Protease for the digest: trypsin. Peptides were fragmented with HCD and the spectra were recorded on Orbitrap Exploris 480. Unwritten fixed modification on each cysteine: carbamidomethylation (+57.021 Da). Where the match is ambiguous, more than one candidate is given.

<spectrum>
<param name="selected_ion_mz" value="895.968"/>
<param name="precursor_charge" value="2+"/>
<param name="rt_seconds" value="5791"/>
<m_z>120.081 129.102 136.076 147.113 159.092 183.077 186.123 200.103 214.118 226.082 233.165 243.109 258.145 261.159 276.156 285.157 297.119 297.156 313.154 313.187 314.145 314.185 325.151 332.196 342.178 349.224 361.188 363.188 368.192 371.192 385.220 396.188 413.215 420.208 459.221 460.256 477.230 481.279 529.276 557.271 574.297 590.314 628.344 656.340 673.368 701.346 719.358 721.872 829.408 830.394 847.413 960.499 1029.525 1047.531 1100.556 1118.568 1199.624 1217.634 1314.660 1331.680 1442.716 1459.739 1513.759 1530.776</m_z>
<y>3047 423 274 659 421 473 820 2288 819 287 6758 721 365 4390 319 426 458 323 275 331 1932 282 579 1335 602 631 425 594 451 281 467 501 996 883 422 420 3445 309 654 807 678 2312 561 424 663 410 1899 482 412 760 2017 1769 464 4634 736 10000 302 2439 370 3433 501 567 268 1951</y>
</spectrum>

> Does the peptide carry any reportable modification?
The answer is no.

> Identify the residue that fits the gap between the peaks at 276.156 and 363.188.
A difference of 87.032 is observed; it matches serine (S), residue mass 87.032.

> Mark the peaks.
147.11 is y1 +K, 276.16 is y2 +E, 363.19 is y3 +S, 420.21 is y4 +G, 477.23 is y5 +G, 590.31 is y6 +L, 719.36 is y7 +E, 847.41 is y8 +Q, 960.50 is y9 +L, 1047.53 is y10 +S, 1118.57 is y11 +A, 1217.63 is y12 +V, 1331.68 is y13 +N, 1459.74 is y14 +Q, 1530.78 is y15 +A, 261.16 is b2 +FI, 332.20 is b3 +A, 460.26 is b4 +Q, 574.30 is b5 +N, 673.37 is b6 +V, 129.10 is y1-18, 258.15 is y2-18, 459.22 is y5-18, 701.35 is y7-18, 829.41 is y8-18, 830.39 is y8-17, 1029.53 is y10-18, 1100.56 is y11-18, 1199.62 is y12-18, 1314.66 is y13-17, 1442.72 is y14-17, 1513.76 is y15-17, 314.19 is b3-18, 557.27 is b5-17, 656.34 is b6-17, 233.17 is a2, 186.12 is int NV-28, 200.10 is int AQ, 214.12 is int NV, 243.11 is int QN, 285.16 is int NVA, 313.19 is int IAQ, 314.15 is int AQN, 342.18 is int QNV, 371.19 is int LQE, 413.22 is int AQNV, 120.08 is imm(F)

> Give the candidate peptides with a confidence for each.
{"FIAQNVASLQELGGSEK": "99%"}

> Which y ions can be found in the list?
y1, y2, y3, y4, y5, y6, y7, y8, y9, y10, y11, y12, y13, y14 and y15.

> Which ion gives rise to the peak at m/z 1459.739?
m/z 1459.739: y14, the last 14 residues (QNVASLQELGGSEK), charge 1+.